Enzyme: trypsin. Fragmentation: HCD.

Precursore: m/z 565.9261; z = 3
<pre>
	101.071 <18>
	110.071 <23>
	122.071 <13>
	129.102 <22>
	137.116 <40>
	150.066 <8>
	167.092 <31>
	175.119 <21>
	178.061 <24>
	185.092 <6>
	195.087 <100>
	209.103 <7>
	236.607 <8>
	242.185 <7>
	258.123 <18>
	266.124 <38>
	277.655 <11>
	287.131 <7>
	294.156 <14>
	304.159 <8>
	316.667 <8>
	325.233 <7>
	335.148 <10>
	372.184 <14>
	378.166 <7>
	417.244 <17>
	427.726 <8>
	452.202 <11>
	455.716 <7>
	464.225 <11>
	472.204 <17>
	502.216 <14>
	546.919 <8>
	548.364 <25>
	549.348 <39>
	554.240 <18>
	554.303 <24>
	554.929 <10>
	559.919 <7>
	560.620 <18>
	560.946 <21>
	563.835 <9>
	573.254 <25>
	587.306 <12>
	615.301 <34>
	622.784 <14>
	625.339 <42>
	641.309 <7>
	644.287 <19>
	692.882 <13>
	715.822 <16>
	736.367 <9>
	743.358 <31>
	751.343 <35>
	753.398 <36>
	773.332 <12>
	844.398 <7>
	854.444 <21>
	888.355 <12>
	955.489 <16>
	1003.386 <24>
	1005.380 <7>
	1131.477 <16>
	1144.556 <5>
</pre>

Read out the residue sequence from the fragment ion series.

The precursor's neutral mass is 1694.756 Da, given m/z 565.9261 and charge 3+.

y series (read from the C-terminus; start 19.018, water plus a proton):
y1 175.119: +156.101 = R
y2 335.148: +160.029 = C(+57.02)
y3 472.204: +137.056 = H
y4 573.254: +101.050 = T
y5 644.287: +71.033 = A
y6 773.332: +129.045 = E
y7 888.355: +115.023 = D
y8 1003.386: +115.031 = D
y9 1131.477: +128.091 = K
Delta (MH+ - last y): 564.29 = an unassigned stretch

Series: b; read from: N-terminus; start: a proton (1.007):
b2 195.087: +194.080 = perhaps G + H (order unknown)
b3 266.124: +71.037 = A
b4 452.202: +186.078 = W

The complement of y 1131.477 lies 113.09 from b 452.202: L/I

Putting the steps together: (194.080 Da)AWLKDDEATHC(+57.02)R. This is not a full sequence. Any L could be I.

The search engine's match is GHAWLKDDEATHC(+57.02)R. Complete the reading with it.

194.080 Da is GH, whose residues add up to 194.080.
Total: 1694.758 Da calculated, 1694.756 Da from the precursor.

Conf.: almost certain
Assignments:
110.071  immonium H
167.092  a2
175.119  y1
195.087  b2
236.607  y3^2
266.124  b3
287.131  y4^2
335.148  y2
378.166  y6-H2O^2
452.202  b4
472.204  y3
546.919  y13^3
559.919  parent-H2O^3
573.254  y4
622.784  y10^2
644.287  y5
715.822  y11^2
751.343  y12^2
773.332  y6
888.355  y7
1003.386  y8
1131.477  y9